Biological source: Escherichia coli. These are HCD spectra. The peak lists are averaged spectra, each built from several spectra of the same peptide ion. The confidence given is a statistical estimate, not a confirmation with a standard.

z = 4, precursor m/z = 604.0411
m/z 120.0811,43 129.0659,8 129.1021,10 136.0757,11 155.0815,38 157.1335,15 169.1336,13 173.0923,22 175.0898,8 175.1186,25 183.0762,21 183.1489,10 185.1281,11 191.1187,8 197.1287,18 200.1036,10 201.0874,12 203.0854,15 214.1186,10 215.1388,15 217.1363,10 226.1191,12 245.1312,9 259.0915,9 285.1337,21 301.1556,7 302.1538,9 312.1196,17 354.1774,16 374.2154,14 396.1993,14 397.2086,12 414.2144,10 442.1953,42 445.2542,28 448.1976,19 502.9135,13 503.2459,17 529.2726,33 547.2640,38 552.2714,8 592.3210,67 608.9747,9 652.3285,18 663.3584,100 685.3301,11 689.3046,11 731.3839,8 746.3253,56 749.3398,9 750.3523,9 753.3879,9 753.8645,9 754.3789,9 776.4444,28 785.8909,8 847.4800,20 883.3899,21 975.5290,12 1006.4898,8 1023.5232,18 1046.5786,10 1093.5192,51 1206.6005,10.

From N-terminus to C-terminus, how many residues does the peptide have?
21 residues long.

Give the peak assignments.
175.1186 [y1+], 529.2726 [y5+], 689.3046 [y6+], 746.3253 [y7+], 883.3899 [y8+], 442.1953 [y8++], 1093.5192 [y10+], 547.2640 [y10++], 1206.6005 [y11+], 753.8645 [y13++], 502.9135 [y13+++], 201.0874 [b2+], 414.2144 [y4-H2O+], 183.0762 [b2-H2O+], 312.1196 [b3-H2O+], 173.0923 [a2+], 226.1191 [int. PAG], 448.1976 [int. FHY], 120.0811 [imm. F], 136.0757 [imm. Y], 503.2459 [y13+++ M+1], 754.3789 [y13++ M+1]

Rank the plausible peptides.
EAEIM[+15.9949]AVFHYIPLHGC[+57.0215]PAGER
Conf.: 99%

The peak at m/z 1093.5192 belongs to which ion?
The peak at m/z 1093.5192 comes from y10+, that is, the last 10 residues (PLHGCPAGER), charge 1+.

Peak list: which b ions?
b2.

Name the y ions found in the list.
y1, y5, y6, y7, y8, y10, y11 and y13.